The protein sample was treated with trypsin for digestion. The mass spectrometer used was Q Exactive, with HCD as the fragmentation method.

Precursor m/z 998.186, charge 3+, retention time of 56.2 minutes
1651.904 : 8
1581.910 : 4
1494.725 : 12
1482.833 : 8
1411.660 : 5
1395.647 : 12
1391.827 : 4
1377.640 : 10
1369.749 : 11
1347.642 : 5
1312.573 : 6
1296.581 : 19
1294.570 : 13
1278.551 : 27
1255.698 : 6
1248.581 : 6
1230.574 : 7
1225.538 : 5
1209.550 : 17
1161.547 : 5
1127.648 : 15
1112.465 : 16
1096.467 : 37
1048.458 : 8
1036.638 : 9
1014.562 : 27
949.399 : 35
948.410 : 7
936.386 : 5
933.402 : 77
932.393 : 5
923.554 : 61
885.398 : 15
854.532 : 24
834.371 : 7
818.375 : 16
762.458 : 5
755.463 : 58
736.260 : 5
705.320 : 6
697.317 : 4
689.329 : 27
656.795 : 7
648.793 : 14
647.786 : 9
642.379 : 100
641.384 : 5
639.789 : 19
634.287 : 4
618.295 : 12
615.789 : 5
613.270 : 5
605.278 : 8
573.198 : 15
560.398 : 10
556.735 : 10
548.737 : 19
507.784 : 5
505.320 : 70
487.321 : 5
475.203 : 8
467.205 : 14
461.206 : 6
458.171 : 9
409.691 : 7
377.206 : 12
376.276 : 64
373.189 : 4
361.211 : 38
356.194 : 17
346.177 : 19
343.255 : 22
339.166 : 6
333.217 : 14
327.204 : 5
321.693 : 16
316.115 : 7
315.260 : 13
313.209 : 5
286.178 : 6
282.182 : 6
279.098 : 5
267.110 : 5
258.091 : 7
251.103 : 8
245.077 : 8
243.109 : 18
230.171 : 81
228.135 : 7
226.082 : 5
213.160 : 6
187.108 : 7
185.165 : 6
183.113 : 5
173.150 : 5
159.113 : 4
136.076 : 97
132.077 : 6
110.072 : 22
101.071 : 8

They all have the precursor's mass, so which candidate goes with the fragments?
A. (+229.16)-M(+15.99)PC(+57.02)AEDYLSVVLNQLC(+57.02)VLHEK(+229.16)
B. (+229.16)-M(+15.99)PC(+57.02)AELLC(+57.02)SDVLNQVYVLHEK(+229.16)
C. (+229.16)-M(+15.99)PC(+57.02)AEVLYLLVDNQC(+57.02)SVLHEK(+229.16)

Option A.

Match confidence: firm, 99%
Fragment matches: imm Q = 101.071 | imm H = 110.072 | imm Y = 136.076 | int SV-CO = 159.113 | int VL-CO = 185.165 | int SV = 187.108 | int VL = 213.160 | int LN = 228.135 | tag ion = 230.171 | int NQ = 243.109 | int ED = 245.077 | int DY-CO = 251.103 | int PC(+57.02) = 258.091 | int HE = 267.110 | int DY = 279.098 | int SVV = 286.178 | int AED = 316.115 | y3 2+ = 321.693 | int VLN = 327.204 | int LNQ = 356.194 | int LC(+57.02)V = 373.189 | y1 = 376.276 | b1 = 377.206 | int PC(+57.02)AE = 458.171 | y2 = 505.320 | y6 2+ = 507.784 | int PC(+57.02)AED = 573.198 | b3 = 634.287 | y3 = 642.379 | int PC(+57.02)AEDY = 736.260 | y4 = 755.463 | b5 = 834.371 | y5 = 854.532 | b6-CH4SO = 885.398 | b6 = 949.399 | y6 = 1014.562 | b7-CH4SO = 1048.458 | b7 = 1112.465 | y7 = 1127.648 | b8-CH4SO = 1161.547 | b8 = 1225.538 | b9-CH4SO = 1248.581 | y8 = 1255.698 | b9-H2O = 1294.570 | b9 = 1312.573 | b10-CH4SO = 1347.642 | y9 = 1369.749 | y10 = 1482.833 | y11 = 1581.910